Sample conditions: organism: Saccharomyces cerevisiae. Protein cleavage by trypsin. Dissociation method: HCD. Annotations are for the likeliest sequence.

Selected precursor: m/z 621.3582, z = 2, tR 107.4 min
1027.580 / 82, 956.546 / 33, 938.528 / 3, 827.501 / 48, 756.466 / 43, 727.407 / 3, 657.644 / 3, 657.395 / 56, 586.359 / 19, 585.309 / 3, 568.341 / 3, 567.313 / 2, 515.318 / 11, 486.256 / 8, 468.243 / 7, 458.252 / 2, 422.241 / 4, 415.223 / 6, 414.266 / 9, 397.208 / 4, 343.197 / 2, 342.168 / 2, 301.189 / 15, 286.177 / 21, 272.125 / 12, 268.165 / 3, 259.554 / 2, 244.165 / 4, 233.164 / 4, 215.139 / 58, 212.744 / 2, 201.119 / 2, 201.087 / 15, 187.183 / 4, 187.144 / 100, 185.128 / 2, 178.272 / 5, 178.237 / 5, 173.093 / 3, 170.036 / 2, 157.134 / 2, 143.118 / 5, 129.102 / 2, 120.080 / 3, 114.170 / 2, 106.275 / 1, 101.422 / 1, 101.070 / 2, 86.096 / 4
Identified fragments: y(2) +PK at 244.165 | y(3) +G at 301.189 | y(4) +L at 414.266 | y(5) +T at 515.318 | y(6) +A at 586.359 | y(7) +A at 657.395 | y(8) +V at 756.466 | y(9) +A at 827.501 | y(10) +E at 956.546 | y(11) +A at 1027.580 | b(2) +TL at 215.139 | b(3) +A at 286.177 | b(4) +E at 415.223 | b(5) +A at 486.256 | b(8) +VAA at 727.407 | y(1)-18 at 129.102 | y(6)-18 at 568.341 | y(10)-18 at 938.528 | b(3)-18 at 268.165 | b(4)-18 at 397.208 | b(5)-18 at 468.243 | b(6)-18 at 567.313 | a(2) at 187.144 | int LA-28 at 157.134 | int AT at 173.093 | int LA at 185.128 | int AE at 201.087 | int AEA at 272.125 | int VAAT at 343.197 | immonium L/I at 86.096
Match: TLAEAVAATLGPK (99%)
Molecular formula: C55H96N14O18
Calculated mass: 1240.7027 Da
Error: -0.7 ppm
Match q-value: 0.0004
Termini: one end was not made by the enzyme
Order not fixed by the main ion series: T1-L2, P12-K13